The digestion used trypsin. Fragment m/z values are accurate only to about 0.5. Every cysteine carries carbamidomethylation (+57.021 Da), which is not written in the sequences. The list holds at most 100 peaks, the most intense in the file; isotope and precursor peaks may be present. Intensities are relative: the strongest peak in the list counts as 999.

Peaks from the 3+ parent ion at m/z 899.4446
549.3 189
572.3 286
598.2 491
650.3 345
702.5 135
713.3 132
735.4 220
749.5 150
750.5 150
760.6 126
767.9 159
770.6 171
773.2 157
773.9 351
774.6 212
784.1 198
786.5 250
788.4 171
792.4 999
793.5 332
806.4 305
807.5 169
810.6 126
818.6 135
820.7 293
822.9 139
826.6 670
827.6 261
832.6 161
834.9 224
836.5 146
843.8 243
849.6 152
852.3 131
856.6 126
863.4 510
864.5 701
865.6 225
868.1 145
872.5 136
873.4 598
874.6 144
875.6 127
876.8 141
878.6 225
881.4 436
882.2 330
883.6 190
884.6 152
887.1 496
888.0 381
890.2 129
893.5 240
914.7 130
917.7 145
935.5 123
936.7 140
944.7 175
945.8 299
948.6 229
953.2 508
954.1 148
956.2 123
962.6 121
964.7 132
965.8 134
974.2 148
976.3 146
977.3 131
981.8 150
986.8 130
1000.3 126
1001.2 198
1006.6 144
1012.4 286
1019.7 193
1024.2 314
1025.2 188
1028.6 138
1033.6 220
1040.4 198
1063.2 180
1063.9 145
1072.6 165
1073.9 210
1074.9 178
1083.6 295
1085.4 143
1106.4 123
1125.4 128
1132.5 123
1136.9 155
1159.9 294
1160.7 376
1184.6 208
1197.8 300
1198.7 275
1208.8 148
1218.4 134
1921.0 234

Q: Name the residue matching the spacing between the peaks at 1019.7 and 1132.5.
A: Difference 112.8, in line with leucine or isoleucine (L/I) (residue mass 113.1).

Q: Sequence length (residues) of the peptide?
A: A total of 25 residues.

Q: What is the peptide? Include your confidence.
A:
* FKTEDEVVALANATSSGLAGYFYSR, probability 0.99

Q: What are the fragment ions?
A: 792.4 (y6), 863.4 (y7), 953.2 (b19++), 1160.7 (y22++), 650.3 (b12-H2O++), 793.5 (y6 isotope), 572.3 (y4), 948.6 (b8), 735.4 (y5), 1033.6 (y9), 1019.7 (b9), 1063.2 (b21++), 832.6 (b16++), 1136.9 (b22++), 849.6 (b7), 981.8 (b20++), 974.2 (y19++), 976.3 (y8), 917.7 (b18++), 1218.4 (b23++), 1132.5 (b10)

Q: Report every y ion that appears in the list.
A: y4, y5, y6, y7, y8, y9, y19 and y22.

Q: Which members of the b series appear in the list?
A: b7, b8, b9, b10, b16, b18, b19, b20, b21, b22 and b23.

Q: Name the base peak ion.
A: m/z 792.4 is due to y6, that is, the last 6 residues (GYFYSR), charge 1+.